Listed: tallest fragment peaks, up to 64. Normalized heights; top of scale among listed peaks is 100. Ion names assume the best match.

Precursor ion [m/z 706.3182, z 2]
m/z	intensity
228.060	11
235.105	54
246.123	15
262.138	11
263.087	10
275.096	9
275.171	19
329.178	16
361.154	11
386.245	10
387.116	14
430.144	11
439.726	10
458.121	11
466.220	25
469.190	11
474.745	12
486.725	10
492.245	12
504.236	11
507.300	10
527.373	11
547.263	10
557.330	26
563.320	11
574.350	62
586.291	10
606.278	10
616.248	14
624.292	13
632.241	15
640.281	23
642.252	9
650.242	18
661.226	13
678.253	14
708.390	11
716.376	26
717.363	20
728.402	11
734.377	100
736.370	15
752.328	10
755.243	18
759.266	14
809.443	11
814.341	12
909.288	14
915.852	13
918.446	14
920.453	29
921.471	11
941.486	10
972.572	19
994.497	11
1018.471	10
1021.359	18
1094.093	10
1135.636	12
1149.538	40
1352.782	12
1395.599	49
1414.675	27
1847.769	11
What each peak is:
275.171: y2
574.350: y5
734.377: y6
920.453: y7
1149.538: y9
678.253: b5
557.330: y5-NH3
716.376: y6-H2O
717.363: y6-NH3
640.281: y10-NH3^2
661.226: b5-NH3
1021.359: b8-NH3
235.105: a2
361.154: int(C[Carbamidomethyl]SL)
Putative peptide: DFDNWC[Carbamidomethyl]SLVQK
Probability: 99%
Modified residues: carbamidomethylation on C6
Elemental formula: C62H90N16O20S
Error: -1.4 ppm
Matched intensity: 40%
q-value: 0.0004
Neutral mass: 1410.622 Da
Residues the ladder does not order: D1-F2, D3-N4, S7-V9, Q10-K11

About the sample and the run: The sample was obtained from Mus musculus. Sample conditions: material: sperm from caudal epididymis; time: 8 weeks old; multiplexed genotypes: Tmem232 knockout and wild type. Digestion protease: trypsin. Acquired on timsTOF Pro. Where isotope peaks gave a fragment's charge, it was converted to its singly charged m/z.